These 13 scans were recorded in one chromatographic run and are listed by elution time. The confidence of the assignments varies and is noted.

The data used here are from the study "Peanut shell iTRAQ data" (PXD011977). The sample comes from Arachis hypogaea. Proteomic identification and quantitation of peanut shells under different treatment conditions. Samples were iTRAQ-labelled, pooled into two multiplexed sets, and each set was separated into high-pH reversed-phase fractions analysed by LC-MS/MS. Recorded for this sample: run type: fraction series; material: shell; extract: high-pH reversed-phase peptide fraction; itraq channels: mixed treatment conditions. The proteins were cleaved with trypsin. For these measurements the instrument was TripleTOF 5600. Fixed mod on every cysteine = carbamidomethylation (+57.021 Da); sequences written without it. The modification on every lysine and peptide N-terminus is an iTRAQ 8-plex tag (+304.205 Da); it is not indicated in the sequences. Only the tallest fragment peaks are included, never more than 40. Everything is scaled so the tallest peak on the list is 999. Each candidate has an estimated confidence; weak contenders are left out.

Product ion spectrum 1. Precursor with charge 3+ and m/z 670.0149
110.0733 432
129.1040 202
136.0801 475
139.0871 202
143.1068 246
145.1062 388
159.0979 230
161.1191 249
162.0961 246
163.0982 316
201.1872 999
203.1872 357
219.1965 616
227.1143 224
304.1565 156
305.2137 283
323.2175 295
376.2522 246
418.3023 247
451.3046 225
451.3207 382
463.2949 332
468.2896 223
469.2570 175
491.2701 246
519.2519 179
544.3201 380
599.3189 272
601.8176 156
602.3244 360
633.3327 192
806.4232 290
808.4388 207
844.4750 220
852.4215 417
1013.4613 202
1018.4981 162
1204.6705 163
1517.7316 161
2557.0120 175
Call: WISDSRDEYTK (prob. 0.90)
Theoretical neutral mass: 2007.0523 Da; Precursor mass error: -14.6 ppm; Backbone bonds with an ion: 3 of 10
Identified fragments:
110.0733 432 ?
129.1040 202 ?
136.0801 475 ?
139.0871 202 ?
143.1068 246 ?
145.1062 388 ?
159.0979 230 ?
161.1191 249 ?
162.0961 246 ?
163.0982 316 ?
201.1872 999 ?
203.1872 357 ?
219.1965 616 ?
227.1143 224 ?
304.1565 156 ?
305.2137 283 intact tag
323.2175 295 ?
376.2522 246 ?
418.3023 247 ?
451.3046 225 ?
451.3207 382 y1
463.2949 332 a1
468.2896 223 ?
469.2570 175 ?
491.2701 246 ?
519.2519 179 ?
544.3201 380 ?
599.3189 272 ?
601.8176 156 y7++
602.3244 360 ?
633.3327 192 ?
806.4232 290 b4
808.4388 207 ?
844.4750 220 y4
852.4215 417 ?
1013.4613 202 ?
1018.4981 162 ?
1204.6705 163 ?
1517.7316 161 ?
2557.0120 175 ?

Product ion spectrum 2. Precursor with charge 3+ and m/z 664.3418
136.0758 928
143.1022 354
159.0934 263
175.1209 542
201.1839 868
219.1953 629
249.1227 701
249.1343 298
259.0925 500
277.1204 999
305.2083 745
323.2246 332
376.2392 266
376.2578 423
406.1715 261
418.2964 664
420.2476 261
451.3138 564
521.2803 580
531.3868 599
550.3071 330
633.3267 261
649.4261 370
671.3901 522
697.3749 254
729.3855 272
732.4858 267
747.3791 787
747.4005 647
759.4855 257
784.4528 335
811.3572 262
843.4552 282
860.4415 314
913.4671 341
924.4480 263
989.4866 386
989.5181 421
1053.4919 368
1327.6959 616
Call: SEPEPSFEILTNPAR (prob. 0.90)
Theoretical neutral mass: 1990.0314 Da; Precursor mass error: -14.0 ppm; Backbone bonds with an ion: 5 of 14
Identified fragments:
136.0758 928 ?
143.1022 354 ?
159.0934 263 ?
175.1209 542 y1
201.1839 868 ?
219.1953 629 ?
249.1227 701 ?
249.1343 298 ?
259.0925 500 ?
277.1204 999 ?
305.2083 745 ?
323.2246 332 ?
376.2392 266 ?
376.2578 423 ?
406.1715 261 ?
418.2964 664 ?
420.2476 261 ?
451.3138 564 ?
521.2803 580 b2
531.3868 599 ?
550.3071 330 ?
633.3267 261 ?
649.4261 370 ?
671.3901 522 y6
697.3749 254 ?
729.3855 272 b4-H2O
732.4858 267 ?
747.3791 787 b4
747.4005 647 ?
759.4855 257 ?
784.4528 335 y7
811.3572 262 ?
843.4552 282 ?
860.4415 314 ?
913.4671 341 b6-H2O
924.4480 263 ?
989.4866 386 ?
989.5181 421 ?
1053.4919 368 ?
1327.6959 616 ?

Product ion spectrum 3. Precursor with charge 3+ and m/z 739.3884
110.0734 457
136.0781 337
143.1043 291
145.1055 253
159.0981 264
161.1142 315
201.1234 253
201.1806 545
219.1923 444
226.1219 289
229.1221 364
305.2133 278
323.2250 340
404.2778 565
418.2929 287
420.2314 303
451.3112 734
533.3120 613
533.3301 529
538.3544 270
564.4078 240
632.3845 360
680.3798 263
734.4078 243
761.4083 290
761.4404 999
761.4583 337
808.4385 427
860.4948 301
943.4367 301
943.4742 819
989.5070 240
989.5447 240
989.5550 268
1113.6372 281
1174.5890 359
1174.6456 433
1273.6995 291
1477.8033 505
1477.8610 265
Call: VEVEVEANVPQYAHLNT (prob. 0.99)
Theoretical neutral mass: 2215.1428 Da; Precursor mass error: +0.3 ppm; Backbone bonds with an ion: 8 of 16
Identified fragments:
110.0734 457 imm H
136.0781 337 imm Y
143.1043 291 ?
145.1055 253 ?
159.0981 264 ?
161.1142 315 ?
201.1234 253 ?
201.1806 545 ?
219.1923 444 ?
226.1219 289 ?
229.1221 364 ?
305.2133 278 intact tag
323.2250 340 ?
404.2778 565 b1
418.2929 287 ?
420.2314 303 ?
451.3112 734 ?
533.3120 613 ?
533.3301 529 b2
538.3544 270 ?
564.4078 240 ?
632.3845 360 b3
680.3798 263 ?
734.4078 243 ?
761.4083 290 ?
761.4404 999 b4
761.4583 337 ?
808.4385 427 ?
860.4948 301 b5
943.4367 301 ?
943.4742 819 y8
989.5070 240 ?
989.5447 240 b6
989.5550 268 ?
1113.6372 281 ?
1174.5890 359 ?
1174.6456 433 b8
1273.6995 291 b9
1477.8033 505 ?
1477.8610 265 ?

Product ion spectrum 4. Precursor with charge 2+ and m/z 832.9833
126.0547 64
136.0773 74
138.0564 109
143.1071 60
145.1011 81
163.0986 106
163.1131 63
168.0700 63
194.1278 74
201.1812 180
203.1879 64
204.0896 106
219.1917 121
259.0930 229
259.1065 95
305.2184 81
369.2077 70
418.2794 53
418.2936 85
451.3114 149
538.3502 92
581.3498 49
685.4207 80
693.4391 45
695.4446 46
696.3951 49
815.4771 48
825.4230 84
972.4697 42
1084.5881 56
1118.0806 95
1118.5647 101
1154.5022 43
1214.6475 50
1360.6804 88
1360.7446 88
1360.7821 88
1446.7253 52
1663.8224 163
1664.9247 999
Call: IYDEFLEK (prob. 0.90)
Theoretical neutral mass: 1663.9282 Da; Precursor mass error: +14.3 ppm; Backbone bonds with an ion: 6 of 7
Identified fragments:
126.0547 64 ?
136.0773 74 imm Y
138.0564 109 ?
143.1071 60 ?
145.1011 81 ?
163.0986 106 ?
163.1131 63 ?
168.0700 63 ?
194.1278 74 ?
201.1812 180 ?
203.1879 64 ?
204.0896 106 ?
219.1917 121 ?
259.0930 229 ?
259.1065 95 ?
305.2184 81 ?
369.2077 70 ?
418.2794 53 ?
418.2936 85 b1
451.3114 149 y1
538.3502 92 ?
581.3498 49 b2
685.4207 80 ?
693.4391 45 y3
695.4446 46 ?
696.3951 49 b3
815.4771 48 ?
825.4230 84 b4
972.4697 42 ?
1084.5881 56 y6
1118.0806 95 ?
1118.5647 101 ?
1154.5022 43 ?
1214.6475 50 b7
1360.6804 88 ?
1360.7446 88 ?
1360.7821 88 ?
1446.7253 52 ?
1663.8224 163 ?
1664.9247 999 prec

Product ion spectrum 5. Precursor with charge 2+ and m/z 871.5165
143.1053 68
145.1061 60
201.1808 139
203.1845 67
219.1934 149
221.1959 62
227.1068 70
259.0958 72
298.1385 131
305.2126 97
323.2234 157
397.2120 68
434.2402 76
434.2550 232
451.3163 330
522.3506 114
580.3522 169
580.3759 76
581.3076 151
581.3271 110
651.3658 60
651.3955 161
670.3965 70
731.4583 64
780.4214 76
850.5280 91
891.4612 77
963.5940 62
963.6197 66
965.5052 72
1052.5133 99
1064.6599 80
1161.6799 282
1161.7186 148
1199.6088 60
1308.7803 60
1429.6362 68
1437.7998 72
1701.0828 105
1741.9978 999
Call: EFPPLIAPPTSIR (prob. 0.90)
Theoretical neutral mass: 1741.0081 Da; Precursor mass error: +5.9 ppm; Backbone bonds with an ion: 4 of 12
Identified fragments:
143.1053 68 ?
145.1061 60 ?
201.1808 139 ?
203.1845 67 ?
219.1934 149 ?
221.1959 62 ?
227.1068 70 ?
259.0958 72 ?
298.1385 131 ?
305.2126 97 intact tag
323.2234 157 ?
397.2120 68 ?
434.2402 76 ?
434.2550 232 b1
451.3163 330 ?
522.3506 114 ?
580.3522 169 ?
580.3759 76 ?
581.3076 151 ?
581.3271 110 b2
651.3658 60 ?
651.3955 161 ?
670.3965 70 y6
731.4583 64 ?
780.4214 76 ?
850.5280 91 ?
891.4612 77 ?
963.5940 62 ?
963.6197 66 ?
965.5052 72 ?
1052.5133 99 ?
1064.6599 80 y10
1161.6799 282 y11
1161.7186 148 ?
1199.6088 60 ?
1308.7803 60 y12
1429.6362 68 ?
1437.7998 72 ?
1701.0828 105 ?
1741.9978 999 ?

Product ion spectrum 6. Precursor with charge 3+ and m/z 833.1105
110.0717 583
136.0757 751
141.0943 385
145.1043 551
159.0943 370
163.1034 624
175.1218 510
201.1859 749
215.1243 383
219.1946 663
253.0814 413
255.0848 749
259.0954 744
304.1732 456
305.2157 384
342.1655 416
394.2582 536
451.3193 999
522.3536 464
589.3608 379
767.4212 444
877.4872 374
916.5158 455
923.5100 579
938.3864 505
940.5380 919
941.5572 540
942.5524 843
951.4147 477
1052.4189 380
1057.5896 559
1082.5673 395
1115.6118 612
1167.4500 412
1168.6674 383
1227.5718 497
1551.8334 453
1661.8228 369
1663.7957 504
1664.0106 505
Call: DNSSDQIYVFFPEEAK (prob. 0.90)
Theoretical neutral mass: 2496.2634 Da; Precursor mass error: +18.5 ppm; Backbone bonds with an ion: 5 of 15
Identified fragments:
110.0717 583 ?
136.0757 751 imm Y
141.0943 385 ?
145.1043 551 ?
159.0943 370 ?
163.1034 624 ?
175.1218 510 ?
201.1859 749 ?
215.1243 383 ?
219.1946 663 ?
253.0814 413 ?
255.0848 749 ?
259.0954 744 ?
304.1732 456 ?
305.2157 384 ?
342.1655 416 ?
394.2582 536 ?
451.3193 999 y1
522.3536 464 y2
589.3608 379 ?
767.4212 444 ?
877.4872 374 y5
916.5158 455 ?
923.5100 579 ?
938.3864 505 ?
940.5380 919 ?
941.5572 540 ?
942.5524 843 ?
951.4147 477 b6
1052.4189 380 ?
1057.5896 559 ?
1082.5673 395 ?
1115.6118 612 ?
1167.4500 412 ?
1168.6674 383 ?
1227.5718 497 b8
1551.8334 453 ?
1661.8228 369 ?
1663.7957 504 ?
1664.0106 505 ?

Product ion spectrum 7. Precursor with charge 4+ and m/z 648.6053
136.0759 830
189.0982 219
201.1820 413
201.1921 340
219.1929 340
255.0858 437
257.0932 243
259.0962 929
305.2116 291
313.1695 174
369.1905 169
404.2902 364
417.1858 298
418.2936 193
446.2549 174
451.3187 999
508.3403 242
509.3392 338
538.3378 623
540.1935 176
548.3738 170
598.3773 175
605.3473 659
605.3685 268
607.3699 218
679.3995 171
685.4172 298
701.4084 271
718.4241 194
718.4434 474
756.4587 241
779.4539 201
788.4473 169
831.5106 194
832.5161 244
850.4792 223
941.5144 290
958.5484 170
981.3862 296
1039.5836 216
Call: VSNIIYLDSPAGVGLSYSK (prob. 0.90)
Theoretical neutral mass: 2590.4468 Da; Precursor mass error: -21.1 ppm; Backbone bonds with an ion: 7 of 18
Identified fragments:
136.0759 830 imm Y
189.0982 219 ?
201.1820 413 ?
201.1921 340 ?
219.1929 340 ?
255.0858 437 ?
257.0932 243 ?
259.0962 929 ?
305.2116 291 intact tag
313.1695 174 ?
369.1905 169 ?
404.2902 364 ?
417.1858 298 ?
418.2936 193 ?
446.2549 174 ?
451.3187 999 y1
508.3403 242 ?
509.3392 338 ?
538.3378 623 ?
540.1935 176 ?
548.3738 170 ?
598.3773 175 ?
605.3473 659 b3
605.3685 268 ?
607.3699 218 ?
679.3995 171 ?
685.4172 298 ?
701.4084 271 y3
718.4241 194 ?
718.4434 474 b4
756.4587 241 ?
779.4539 201 ?
788.4473 169 y4
831.5106 194 b5
832.5161 244 ?
850.4792 223 ?
941.5144 290 y6-NH3
958.5484 170 y6
981.3862 296 ?
1039.5836 216 ?

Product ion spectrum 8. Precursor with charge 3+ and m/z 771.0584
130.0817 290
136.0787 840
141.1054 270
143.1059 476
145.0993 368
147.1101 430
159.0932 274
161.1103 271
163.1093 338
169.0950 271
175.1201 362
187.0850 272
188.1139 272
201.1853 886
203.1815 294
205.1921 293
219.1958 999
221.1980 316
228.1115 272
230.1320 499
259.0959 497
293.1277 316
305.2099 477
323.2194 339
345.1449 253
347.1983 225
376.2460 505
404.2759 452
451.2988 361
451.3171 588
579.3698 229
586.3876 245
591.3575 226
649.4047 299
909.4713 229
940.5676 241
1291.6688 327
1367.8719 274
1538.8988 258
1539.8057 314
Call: ASQWDQPVSEYVELAER (prob. 0.60) or ASQHCSTQPAPSAQRPAGR (prob. 0.15)
Identified fragments for the leading candidate:
130.0817 290 ?
136.0787 840 ?
141.1054 270 ?
143.1059 476 ?
145.0993 368 ?
147.1101 430 ?
159.0932 274 imm W
161.1103 271 ?
163.1093 338 ?
169.0950 271 ?
175.1201 362 y1
187.0850 272 ?
188.1139 272 ?
201.1853 886 ?
203.1815 294 ?
205.1921 293 ?
219.1958 999 ?
221.1980 316 ?
228.1115 272 ?
230.1320 499 ?
259.0959 497 ?
293.1277 316 ?
305.2099 477 intact tag
323.2194 339 ?
345.1449 253 ?
347.1983 225 ?
376.2460 505 b1
404.2759 452 ?
451.2988 361 ?
451.3171 588 ?
579.3698 229 ?
586.3876 245 ?
591.3575 226 ?
649.4047 299 ?
909.4713 229 ?
940.5676 241 ?
1291.6688 327 y11
1367.8719 274 ?
1538.8988 258 ?
1539.8057 314 ?

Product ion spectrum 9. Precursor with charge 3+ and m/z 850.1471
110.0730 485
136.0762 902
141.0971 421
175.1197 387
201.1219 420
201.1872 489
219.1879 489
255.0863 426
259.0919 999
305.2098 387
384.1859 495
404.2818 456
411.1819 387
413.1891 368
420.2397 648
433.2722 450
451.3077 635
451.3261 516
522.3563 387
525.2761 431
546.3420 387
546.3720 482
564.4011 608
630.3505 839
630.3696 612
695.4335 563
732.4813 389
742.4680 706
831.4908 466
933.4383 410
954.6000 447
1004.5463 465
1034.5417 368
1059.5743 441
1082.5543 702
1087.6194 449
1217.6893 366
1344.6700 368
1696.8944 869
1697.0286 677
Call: AGIPVLVYSGDQDSVIPLTGSR (prob. 0.60)
Identified fragments:
110.0730 485 ?
136.0762 902 imm Y
141.0971 421 ?
175.1197 387 y1
201.1219 420 ?
201.1872 489 ?
219.1879 489 ?
255.0863 426 ?
259.0919 999 ?
305.2098 387 intact tag
384.1859 495 ?
404.2818 456 ?
411.1819 387 ?
413.1891 368 ?
420.2397 648 ?
433.2722 450 b2
451.3077 635 ?
451.3261 516 ?
522.3563 387 ?
525.2761 431 ?
546.3420 387 ?
546.3720 482 ?
564.4011 608 ?
630.3505 839 y6
630.3696 612 ?
695.4335 563 ?
732.4813 389 ?
742.4680 706 b5
831.4908 466 ?
933.4383 410 ?
954.6000 447 ?
1004.5463 465 ?
1034.5417 368 ?
1059.5743 441 ?
1082.5543 702 ?
1087.6194 449 ?
1217.6893 366 ?
1344.6700 368 y13
1696.8944 869 ?
1697.0286 677 ?

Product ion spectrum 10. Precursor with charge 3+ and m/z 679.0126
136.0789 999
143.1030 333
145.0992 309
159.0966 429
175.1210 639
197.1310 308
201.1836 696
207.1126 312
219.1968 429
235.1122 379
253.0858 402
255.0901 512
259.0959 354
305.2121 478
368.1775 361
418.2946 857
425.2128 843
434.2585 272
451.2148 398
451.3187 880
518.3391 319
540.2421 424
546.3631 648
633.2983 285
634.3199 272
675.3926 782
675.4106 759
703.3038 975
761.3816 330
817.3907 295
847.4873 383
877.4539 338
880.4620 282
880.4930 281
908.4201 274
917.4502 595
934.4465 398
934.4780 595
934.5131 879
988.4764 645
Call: LQEMAGLATLYDYSR (prob. 0.99)
Theoretical neutral mass: 2034.0399 Da; Precursor mass error: -11.7 ppm; Backbone bonds with an ion: 10 of 14
Identified fragments:
136.0789 999 ?
143.1030 333 ?
145.0992 309 ?
159.0966 429 ?
175.1210 639 y1
197.1310 308 ?
201.1836 696 ?
207.1126 312 ?
219.1968 429 ?
235.1122 379 ?
253.0858 402 ?
255.0901 512 ?
259.0959 354 ?
305.2121 478 intact tag
368.1775 361 ?
418.2946 857 b1
425.2128 843 y3
434.2585 272 ?
451.2148 398 ?
451.3187 880 ?
518.3391 319 ?
540.2421 424 y4
546.3631 648 b2
633.2983 285 ?
634.3199 272 ?
675.3926 782 b3
675.4106 759 ?
703.3038 975 y5
761.3816 330 ?
817.3907 295 ?
847.4873 383 ?
877.4539 338 ?
880.4620 282 ?
880.4930 281 ?
908.4201 274 ?
917.4502 595 y7
934.4465 398 ?
934.4780 595 ?
934.5131 879 b6
988.4764 645 y8

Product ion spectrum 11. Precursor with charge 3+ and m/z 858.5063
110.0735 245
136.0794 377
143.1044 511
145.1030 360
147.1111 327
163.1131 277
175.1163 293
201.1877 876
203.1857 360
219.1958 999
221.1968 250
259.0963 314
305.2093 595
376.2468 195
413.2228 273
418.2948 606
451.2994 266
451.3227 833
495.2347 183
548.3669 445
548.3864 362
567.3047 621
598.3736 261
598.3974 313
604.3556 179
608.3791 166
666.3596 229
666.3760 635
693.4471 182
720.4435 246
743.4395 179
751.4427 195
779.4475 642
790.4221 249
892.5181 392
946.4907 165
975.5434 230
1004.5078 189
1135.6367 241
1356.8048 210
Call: LFKPFDELYVDFK (prob. 0.99)
Theoretical neutral mass: 2572.4709 Da; Precursor mass error: +10.2 ppm; Backbone bonds with an ion: 6 of 12
Identified fragments:
110.0735 245 ?
136.0794 377 ?
143.1044 511 ?
145.1030 360 ?
147.1111 327 ?
163.1131 277 ?
175.1163 293 ?
201.1877 876 ?
203.1857 360 ?
219.1958 999 ?
221.1968 250 ?
259.0963 314 ?
305.2093 595 ?
376.2468 195 ?
413.2228 273 ?
418.2948 606 b1
451.2994 266 ?
451.3227 833 y1
495.2347 183 ?
548.3669 445 ?
548.3864 362 ?
567.3047 621 ?
598.3736 261 ?
598.3974 313 y2
604.3556 179 ?
608.3791 166 ?
666.3596 229 ?
666.3760 635 ?
693.4471 182 ?
720.4435 246 ?
743.4395 179 b7++
751.4427 195 ?
779.4475 642 ?
790.4221 249 ?
892.5181 392 ?
946.4907 165 ?
975.5434 230 y5
1004.5078 189 ?
1135.6367 241 ?
1356.8048 210 b6

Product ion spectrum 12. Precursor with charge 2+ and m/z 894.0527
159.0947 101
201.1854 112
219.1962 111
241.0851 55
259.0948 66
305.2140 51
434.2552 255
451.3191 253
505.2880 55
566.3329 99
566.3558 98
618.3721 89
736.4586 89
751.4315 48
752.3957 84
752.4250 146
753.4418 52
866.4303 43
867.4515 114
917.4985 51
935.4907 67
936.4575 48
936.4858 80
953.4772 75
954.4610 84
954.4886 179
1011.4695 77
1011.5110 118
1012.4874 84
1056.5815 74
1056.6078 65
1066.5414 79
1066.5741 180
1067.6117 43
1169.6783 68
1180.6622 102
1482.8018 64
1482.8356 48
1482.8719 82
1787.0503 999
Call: EALIAITVAESLPR (prob. 0.90)
Theoretical neutral mass: 1786.0507 Da; Precursor mass error: +22.5 ppm; Backbone bonds with an ion: 4 of 13
Identified fragments:
159.0947 101 ?
201.1854 112 ?
219.1962 111 ?
241.0851 55 ?
259.0948 66 ?
305.2140 51 ?
434.2552 255 b1
451.3191 253 ?
505.2880 55 b2
566.3329 99 ?
566.3558 98 ?
618.3721 89 b3
736.4586 89 ?
751.4315 48 ?
752.3957 84 ?
752.4250 146 ?
753.4418 52 ?
866.4303 43 ?
867.4515 114 ?
917.4985 51 ?
935.4907 67 ?
936.4575 48 ?
936.4858 80 ?
953.4772 75 ?
954.4610 84 ?
954.4886 179 ?
1011.4695 77 ?
1011.5110 118 ?
1012.4874 84 ?
1056.5815 74 ?
1056.6078 65 y10
1066.5414 79 ?
1066.5741 180 ?
1067.6117 43 ?
1169.6783 68 y11
1180.6622 102 ?
1482.8018 64 ?
1482.8356 48 ?
1482.8719 82 ?
1787.0503 999 prec

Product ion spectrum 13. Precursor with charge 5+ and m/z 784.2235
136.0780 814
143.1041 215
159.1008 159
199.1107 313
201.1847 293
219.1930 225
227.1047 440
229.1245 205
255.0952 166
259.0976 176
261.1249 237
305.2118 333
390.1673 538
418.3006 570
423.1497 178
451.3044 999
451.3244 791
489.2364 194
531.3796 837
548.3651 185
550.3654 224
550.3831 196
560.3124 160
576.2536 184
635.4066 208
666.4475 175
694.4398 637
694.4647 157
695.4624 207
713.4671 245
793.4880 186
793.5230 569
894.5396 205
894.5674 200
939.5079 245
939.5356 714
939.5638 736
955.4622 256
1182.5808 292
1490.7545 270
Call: LLYVTSSYGSDIPYEVSSSVELNGLPEYVK (prob. 0.90)
Theoretical neutral mass: 3916.0495 Da; Precursor mass error: +8.1 ppm; Backbone bonds with an ion: 9 of 29
Identified fragments:
136.0780 814 imm Y
143.1041 215 ?
159.1008 159 ?
199.1107 313 ?
201.1847 293 ?
219.1930 225 ?
227.1047 440 ?
229.1245 205 ?
255.0952 166 ?
259.0976 176 ?
261.1249 237 internal PY
305.2118 333 intact tag
390.1673 538 internal PYE
418.3006 570 b1
423.1497 178 internal YGSD
451.3044 999 ?
451.3244 791 y1
489.2364 194 internal DIPY
531.3796 837 b2
548.3651 185 ?
550.3654 224 ?
550.3831 196 y2
560.3124 160 ?
576.2536 184 ?
635.4066 208 ?
666.4475 175 a3
694.4398 637 b3
694.4647 157 ?
695.4624 207 ?
713.4671 245 ?
793.4880 186 ?
793.5230 569 b4
894.5396 205 ?
894.5674 200 b5
939.5079 245 ?
939.5356 714 y5
939.5638 736 ?
955.4622 256 ?
1182.5808 292 ?
1490.7545 270 b11